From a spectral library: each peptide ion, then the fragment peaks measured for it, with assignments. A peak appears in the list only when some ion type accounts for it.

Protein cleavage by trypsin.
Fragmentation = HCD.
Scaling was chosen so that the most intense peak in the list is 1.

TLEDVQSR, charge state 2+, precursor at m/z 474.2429
72.081:0.17 = V immonium
74.061:0.11 = a(1)
84.045:0.08 = E-18 immonium
86.097:0.27 = L/I immonium
88.039:0.02 = D immonium
101.071:0.09 = Q immonium
102.055:0.07 = E immonium
175.119:0.11 = y(1)
187.144:1.00 = a(2)
197.128:0.02 = b(2)-18
215.139:0.22 = b(2)
262.151:0.04 = y(2)
390.213:0.05 = y(3)
489.277:0.14 = y(4)
604.304:0.15 = y(5)
715.342:0.02 = y(6)-18
733.344:0.25 = y(6)
Posterior probability: 0.99

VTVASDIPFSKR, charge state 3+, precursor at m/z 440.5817
120.081:0.08 = F immonium
143.118:0.18 = VA-28 internal
159.076:0.04 = AS internal
171.113:0.15 = VA internal
173.128:0.77 = a(2)
175.119:0.18 = y(1)
183.113:0.15 = b(2)-18
201.123:0.41 = b(2)
203.065:0.03 = SD internal
256.093:0.12 = ASD-18 internal
272.160:0.04 = TVA internal
274.102:0.20 = ASD internal
282.181:0.08 = b(3)-18
317.687:0.09 = y(5)^2+
359.192:0.08 = TVAS internal
373.170:0.10 = VASD internal
387.187:0.04 = ASDI internal
390.243:0.09 = y(3)
510.776:0.04 = y(9)^2+
537.313:0.10 = y(4)
617.341:0.04 = y(5)-17
634.366:1.00 = y(5)
747.450:0.15 = y(6)
862.473:0.06 = y(7)
949.504:0.19 = y(8)
1020.545:0.21 = y(9)
Posterior probability: 0.99

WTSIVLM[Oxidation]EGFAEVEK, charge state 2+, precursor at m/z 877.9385
129.102:0.97 = y(1)-18
130.086:0.29 = y(1)-17
147.112:0.41 = y(1)
159.091:1.00 = W immonium
173.128:0.29 = SI-28 internal
201.123:0.52 = SI internal
258.144:0.22 = y(2)-18
260.140:0.30 = a(2)
276.158:0.22 = y(2)
288.135:0.44 = b(2)
357.154:0.87 = b(3)-18
375.166:0.23 = b(3)
470.239:0.27 = b(4)-18
575.308:0.38 = y(5)
779.397:0.57 = y(7)
908.430:0.37 = y(8)
991.467:0.35 = y(9)-64
1055.471:0.53 = y(9)
1104.560:0.54 = y(10)-64
1168.555:0.88 = y(10)
1203.624:0.38 = y(11)-64
1267.631:0.48 = y(11)
1467.729:0.30 = y(13)
Posterior probability: 0.99